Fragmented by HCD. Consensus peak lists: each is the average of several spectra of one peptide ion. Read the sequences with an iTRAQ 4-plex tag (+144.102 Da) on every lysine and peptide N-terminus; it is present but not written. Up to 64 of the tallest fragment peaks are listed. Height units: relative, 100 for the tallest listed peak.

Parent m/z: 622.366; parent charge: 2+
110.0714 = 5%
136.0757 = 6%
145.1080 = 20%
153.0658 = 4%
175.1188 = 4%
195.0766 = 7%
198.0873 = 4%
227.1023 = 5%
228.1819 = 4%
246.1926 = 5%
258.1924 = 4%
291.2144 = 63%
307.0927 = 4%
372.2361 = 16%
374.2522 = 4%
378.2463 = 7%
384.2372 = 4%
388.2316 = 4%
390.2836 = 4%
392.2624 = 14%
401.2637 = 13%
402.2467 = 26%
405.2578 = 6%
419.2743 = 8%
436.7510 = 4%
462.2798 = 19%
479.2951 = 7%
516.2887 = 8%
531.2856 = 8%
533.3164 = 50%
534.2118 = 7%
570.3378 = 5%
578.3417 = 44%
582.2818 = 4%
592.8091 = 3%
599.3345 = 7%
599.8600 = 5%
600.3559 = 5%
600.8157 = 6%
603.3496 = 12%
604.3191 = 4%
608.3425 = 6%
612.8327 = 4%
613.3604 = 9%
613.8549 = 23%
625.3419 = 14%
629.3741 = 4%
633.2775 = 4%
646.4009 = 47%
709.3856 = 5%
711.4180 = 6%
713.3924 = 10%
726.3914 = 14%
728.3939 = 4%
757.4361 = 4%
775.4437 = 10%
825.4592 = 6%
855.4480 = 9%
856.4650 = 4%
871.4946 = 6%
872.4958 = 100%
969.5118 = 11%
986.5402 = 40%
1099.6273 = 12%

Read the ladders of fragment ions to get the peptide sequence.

Converting the precursor at m/z 622.366 (2+) to neutral mass gives 1242.717 Da.

In the y series, reading runs from the C-terminus and begins at water plus a proton (19.018):
y1 291.2144: +272.1966 = K(+144.10)
y2 419.2743: +128.0599 = Q
y3 533.3164: +114.0421 = N
y4 646.4009: +113.0845 = L/I
y5 775.4437: +129.0428 = E
y6 872.4958: +97.0521 = P
y7 986.5402: +114.0444 = N
How far from the last y ion to MH+? 257.18 = L/I with the terminal +144.10

The b series is read from the N-terminus and starts from a proton (1.007):
b1 258.1924: +257.1851 = L/I with the terminal +144.10
b2 372.2361: +114.0437 = N
b(n) 711.4180: +339.1819 = a gap (residues unknown)
b(n) 825.4592: +114.0412 = N
Between the last b ion and the whole peptide (MH+ - H2O): 400.25 = perhaps K(+144.10) + Q (order unknown)

With a calculated mass of 1242.718 Da, INPELNQK is the matched peptide. Caveat: nothing in these steps tells L from I.

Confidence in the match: 99%
Ions assigned:
145.1080 whole tag
227.1023 internal-PE
258.1924 b1
291.2144 y1
372.2361 b2
401.2637 y2-H2O
402.2467 y2-NH3
419.2743 y2
436.7510 y6^2+
516.2887 y3-NH3
533.3164 y3
582.2818 internal-PELNQ
613.3604 precursor-H2O^2+
613.8549 precursor-NH3^2+
629.3741 y4-NH3
646.4009 y4
711.4180 b5
757.4361 y5-H2O
775.4437 y5
825.4592 b6
872.4958 y6
969.5118 y7-NH3
986.5402 y7